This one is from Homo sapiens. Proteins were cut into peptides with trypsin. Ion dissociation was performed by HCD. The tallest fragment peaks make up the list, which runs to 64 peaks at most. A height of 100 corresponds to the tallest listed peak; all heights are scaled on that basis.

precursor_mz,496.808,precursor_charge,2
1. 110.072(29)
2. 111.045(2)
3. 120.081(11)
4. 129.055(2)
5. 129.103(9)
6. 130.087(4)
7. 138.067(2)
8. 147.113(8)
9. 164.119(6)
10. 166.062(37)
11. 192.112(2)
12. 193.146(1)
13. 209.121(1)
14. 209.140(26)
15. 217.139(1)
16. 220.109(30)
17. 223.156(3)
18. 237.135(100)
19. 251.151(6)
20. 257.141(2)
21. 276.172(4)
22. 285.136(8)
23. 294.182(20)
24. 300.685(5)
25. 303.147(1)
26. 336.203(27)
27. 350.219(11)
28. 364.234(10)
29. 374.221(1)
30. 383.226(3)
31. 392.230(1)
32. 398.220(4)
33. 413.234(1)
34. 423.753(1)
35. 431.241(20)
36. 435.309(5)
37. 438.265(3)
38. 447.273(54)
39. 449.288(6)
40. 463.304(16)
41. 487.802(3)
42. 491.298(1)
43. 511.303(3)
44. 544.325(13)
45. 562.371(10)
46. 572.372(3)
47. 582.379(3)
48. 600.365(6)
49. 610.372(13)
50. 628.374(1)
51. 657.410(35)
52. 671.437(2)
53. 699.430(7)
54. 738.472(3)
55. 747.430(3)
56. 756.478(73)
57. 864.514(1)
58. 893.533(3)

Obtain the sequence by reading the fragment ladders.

Precursor m/z 496.808 at 2+ works out to 991.601 Da neutral mass.

y series from the C-terminal end, starting value H2O + H+ (19.018):
y1 147.113: +128.095 = K
y2 294.182: +147.069 = F
y3 431.241: +137.059 = H
y4 544.325: +113.084 = L/I
y5 657.410: +113.085 = L/I
y6 756.478: +99.068 = V
y7 893.533: +137.055 = H
From the last y ion up to MH+: 99.08 = V

Stepping through the b ions from the N-terminus, beginning from a proton (1.007):
b2 237.135: +236.128 = a gap, perhaps H + V
b3 336.203: +99.068 = V
b4 449.288: +113.085 = L/I
b5 562.371: +113.083 = L/I
b6 699.430: +137.059 = H
Between the last b ion and the whole peptide (MH+ - H2O): 275.17 = a gap, perhaps F + K

Peptide matched to the spectrum: VHVILHFK, computed mass 991.597 Da. The mass differences alone cannot distinguish L from I.

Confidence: confident, 99%
Labelled peaks:
- imm. H, 110.072
- imm. F, 120.081
- y1-H2O, 129.103
- y1-NH3, 130.087
- y1, 147.113
- a2, 209.140
- int. LH-CO, 223.156
- b2, 237.135
- int. LH, 251.151
- int. HF-CO, 257.141
- y2-H2O, 276.172
- int. HF, 285.136
- y2, 294.182
- b3, 336.203
- b6(2+), 350.219
- int. ILH, 364.234
- int. LHF, 398.220
- y3-H2O, 413.234
- b7(2+), 423.753
- y3, 431.241
- y7(2+), 447.273
- b4, 449.288
- int. HVIL, 463.304
- precursor-H2O(2+), 487.802
- int. ILHF, 511.303
- y4, 544.325
- b5, 562.371
- y5, 657.410
- a6, 671.437
- b6, 699.430
- y6, 756.478
- y7, 893.533